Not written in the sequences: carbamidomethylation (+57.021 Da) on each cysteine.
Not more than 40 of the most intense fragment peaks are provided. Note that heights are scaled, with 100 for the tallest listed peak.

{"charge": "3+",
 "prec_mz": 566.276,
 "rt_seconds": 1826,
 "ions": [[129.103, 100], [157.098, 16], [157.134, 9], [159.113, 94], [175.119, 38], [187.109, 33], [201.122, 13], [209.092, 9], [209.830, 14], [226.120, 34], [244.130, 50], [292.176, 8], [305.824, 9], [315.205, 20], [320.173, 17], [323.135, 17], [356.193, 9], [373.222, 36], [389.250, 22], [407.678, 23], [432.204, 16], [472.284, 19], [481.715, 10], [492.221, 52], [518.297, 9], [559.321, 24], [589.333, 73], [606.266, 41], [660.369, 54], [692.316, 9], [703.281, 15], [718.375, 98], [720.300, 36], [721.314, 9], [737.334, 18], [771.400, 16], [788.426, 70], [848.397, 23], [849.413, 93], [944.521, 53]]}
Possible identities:
1. RYGDNNKMEAELTR | 99%
Mods: none
Calculated monoisotopic mass: 1695.7999 Da
Matched intensity: 41%
Source protein: 60S ribosomal protein L3, putative (BN1205_068250, B9PMX8)
Measured neutral mass: 1695.806 Da
Order not fixed by the main ion series: R1-Y2, G3-D4, L12-T13
Fragment assignments: {"y6": 718.38, "y7": 849.41, "y5": 589.33, "b4": 492.22, "b5": 606.27, "y1": 175.12, "b6": 720.30, "b7": 848.40, "y3": 389.25, "b2": 320.17, "b6-17": 703.28, "b8-17(2+)": 481.72, "a6": 692.32, "y4": 518.30, "a2": 292.18}

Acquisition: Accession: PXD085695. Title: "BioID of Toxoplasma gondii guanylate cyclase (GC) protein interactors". organism=Toxoplasma gondii RH. Sample conditions: strain: RH; material: tachyzoites (purified from human foreskin fibroblasts); treatment: biotin 160 µM; time: 18 h; medium: D10 medium on human foreskin fibroblasts; extract: streptavidin pull-down of biotinylated proteins, on-bead trypsin digest. Protease for the digest: trypsin. Data were collected on Q Exactive.